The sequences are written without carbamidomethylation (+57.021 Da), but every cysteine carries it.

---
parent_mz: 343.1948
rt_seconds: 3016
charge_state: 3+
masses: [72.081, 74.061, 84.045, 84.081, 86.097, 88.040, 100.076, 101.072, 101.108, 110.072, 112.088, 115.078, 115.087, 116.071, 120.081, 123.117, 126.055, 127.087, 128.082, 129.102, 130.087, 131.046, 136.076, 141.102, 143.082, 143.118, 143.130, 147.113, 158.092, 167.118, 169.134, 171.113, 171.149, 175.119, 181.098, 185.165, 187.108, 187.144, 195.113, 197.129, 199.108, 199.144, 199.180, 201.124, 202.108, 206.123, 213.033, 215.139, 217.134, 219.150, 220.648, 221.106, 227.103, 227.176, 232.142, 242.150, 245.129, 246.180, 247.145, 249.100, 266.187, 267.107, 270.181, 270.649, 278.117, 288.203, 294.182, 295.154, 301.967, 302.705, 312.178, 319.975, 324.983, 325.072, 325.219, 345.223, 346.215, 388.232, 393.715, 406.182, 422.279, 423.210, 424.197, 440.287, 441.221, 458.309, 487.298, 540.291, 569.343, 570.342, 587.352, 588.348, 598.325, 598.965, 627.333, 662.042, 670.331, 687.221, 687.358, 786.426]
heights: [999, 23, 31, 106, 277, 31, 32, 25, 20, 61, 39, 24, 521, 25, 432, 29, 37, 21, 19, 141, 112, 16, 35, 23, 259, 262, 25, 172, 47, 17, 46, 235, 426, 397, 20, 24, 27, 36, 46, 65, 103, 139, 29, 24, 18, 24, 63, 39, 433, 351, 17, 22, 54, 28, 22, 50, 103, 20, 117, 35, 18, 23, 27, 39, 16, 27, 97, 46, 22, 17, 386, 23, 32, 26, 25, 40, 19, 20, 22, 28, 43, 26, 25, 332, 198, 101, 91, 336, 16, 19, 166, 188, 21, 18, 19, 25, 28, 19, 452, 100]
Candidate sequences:
- AAVVFVEHR (near certain, 99%)
PTMs: none | Elemental formula: C47H74N14O12 | Calculated monoisotopic mass: 1026.5611 Da | Cleavages seen: 7 of 8 | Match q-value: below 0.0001 | Organism: Caenorhabditis elegans
Fragment matches: immonium V at 72.081; immonium E-H2O at 84.045; immonium H at 110.072; immonium R-NH3 at 112.088; a2 at 115.087; immonium F at 120.081; b2 at 143.082; internal AV-CO at 143.118; y1-NH3 at 158.092; internal AV at 171.113; internal VV-CO at 171.149; y1 at 175.119; internal VV at 199.144; internal VF-CO at 219.150; b3 at 242.150; internal VF at 247.145; internal EH-H2O at 249.100; internal EH at 267.107; internal AVV at 270.181; y4^2 at 270.649; y2-NH3 at 295.154; y2 at 312.178; internal VVF at 346.215; y6^2 at 393.715; y3-H2O at 423.210; y3-NH3 at 424.197; y3 at 441.221; y4 at 540.291; b6-H2O at 569.343; b6 at 587.352; y5-NH3 at 670.331; y5 at 687.358; y6 at 786.426

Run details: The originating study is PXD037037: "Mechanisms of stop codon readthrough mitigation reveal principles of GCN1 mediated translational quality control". Species in the dataset: Caenorhabditis elegans and Homo sapiens. Peptides were produced with trypsin as the protease. Instrument: Q Exactive HF, HCD.